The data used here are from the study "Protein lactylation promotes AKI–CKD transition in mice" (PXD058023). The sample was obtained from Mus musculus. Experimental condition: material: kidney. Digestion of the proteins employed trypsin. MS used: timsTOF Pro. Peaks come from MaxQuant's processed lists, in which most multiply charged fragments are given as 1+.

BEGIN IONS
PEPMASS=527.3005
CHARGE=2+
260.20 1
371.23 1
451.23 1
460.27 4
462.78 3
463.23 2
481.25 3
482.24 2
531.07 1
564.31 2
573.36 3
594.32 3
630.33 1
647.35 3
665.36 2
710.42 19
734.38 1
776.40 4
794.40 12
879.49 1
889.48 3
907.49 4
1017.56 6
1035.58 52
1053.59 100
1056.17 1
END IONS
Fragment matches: precursor at 1053.59, y6 at 710.42, b6 at 794.40, b6-H2O at 776.40, b7 at 907.49, y4 at 460.27, b4 at 594.32, y7(2+) at 462.78, y5 at 573.36, b3 at 481.25, b7-H2O at 889.48, b5-H2O at 647.35, b3-H2O at 463.23, b5 at 665.36, y2 at 260.20, y3-H2O at 371.23, internal HLAE at 451.23, a7 at 879.49
Rank 1: EK(hib)HLAELK
Reliability: high, 90%
Competing matches: none
PTMs: hydroxyisobutyrylation on K2; Precursor mass error: -0.2 ppm; Explained intensity: 71%; Cleavages seen: 7 of 7; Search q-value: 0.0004; Protein match: Tumor protein D52 (Tpd52, Q62393); Species: Mus musculus; Measured neutral mass: 1052.586 Da; Order not shown by the fragments: none